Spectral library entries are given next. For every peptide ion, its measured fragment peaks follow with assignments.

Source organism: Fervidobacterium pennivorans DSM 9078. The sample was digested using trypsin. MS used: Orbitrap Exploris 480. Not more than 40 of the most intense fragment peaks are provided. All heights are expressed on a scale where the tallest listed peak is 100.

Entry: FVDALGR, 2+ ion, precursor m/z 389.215
120.08	100	imm(F)
129.07	10	?
129.10	47	?
130.09	9	?
136.08	10	?
143.12	3	?
147.08	16	?
147.11	14	?
157.13	13	AL-CO internal
158.09	4	y1-NH3+
175.07	6	?
175.12	20	y1+
185.13	6	AL internal
187.07	4	DA internal
197.13	7	?
215.11	3	y2-NH3+
215.14	7	?
219.15	39	a2+
226.54	5	?
235.11	7	?
247.14	4	b2+
275.21	9	?
286.14	5	VDA internal
345.22	5	y3+
362.23	3	?
374.28	4	?
416.26	19	y4+
480.21	3	?
529.30	6	?
531.29	56	y5+
532.36	5	?
548.32	5	?
593.29	5	?
600.33	6	?
630.36	11	y6+
631.42	8	?
638.36	6	?
645.37	4	?
659.41	3	?
664.33	5	?
Confidence: near certain

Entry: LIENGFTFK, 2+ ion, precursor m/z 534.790
120.08	29	imm(F)
129.10	34	y1-H2O+
130.09	16	y1-NH3+
136.08	14	?
141.10	32	?
147.11	37	y1+
169.10	36	?
169.13	23	?
175.12	9	?
197.13	21	?
199.18	100	a2+
226.54	15	?
226.57	10	?
227.18	19	b2+
233.16	6	?
283.14	25	?
294.18	13	y2+
368.23	6	?
374.24	8	?
395.23	19	y3+
396.22	16	?
461.27	23	?
476.78	10	?
485.29	88	?
531.22	7	?
574.35	31	?
579.32	6	?
599.32	9	y5+
687.44	19	?
713.36	17	y6+
726.40	7	?
801.48	48	?
824.39	17	y7-H2O+
841.42	7	?
842.40	63	y7+
855.50	6	?
872.52	70	?
955.48	16	y8+
956.46	14	?
969.57	28	?
Confidence: near certain

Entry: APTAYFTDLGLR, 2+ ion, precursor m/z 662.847
120.08	22	imm(F)
129.10	15	?
136.08	25	imm(Y)
141.10	51	a2+
145.10	8	TA-CO internal
155.08	6	TA-H2O internal
169.10	44	b2+
171.11	17	LG internal
173.09	8	TA internal
175.12	21	y1+
181.10	17	PT-H2O internal
183.15	5	?
199.11	20	PT internal
201.09	6	?
226.12	9	?
226.54	10	?
234.12	6	?
252.13	34	b3-H2O+
263.10	7	?
270.14	40	b3+
297.15	5	?
313.19	8	a4+
318.14	6	?
323.17	15	b4-H2O+
341.18	19	b4+
345.22	7	y3+
405.21	9	?
433.21	8	PTAY internal
458.31	50	y4+
476.25	11	?
573.34	12	y5+
627.33	10	y11++
674.38	40	y6+
683.37	11	?
821.45	93	y7+
893.51	7	?
984.51	100	y8+
1055.55	74	y9+
1156.60	82	y10+
1166.58	7	?
Confidence: near certain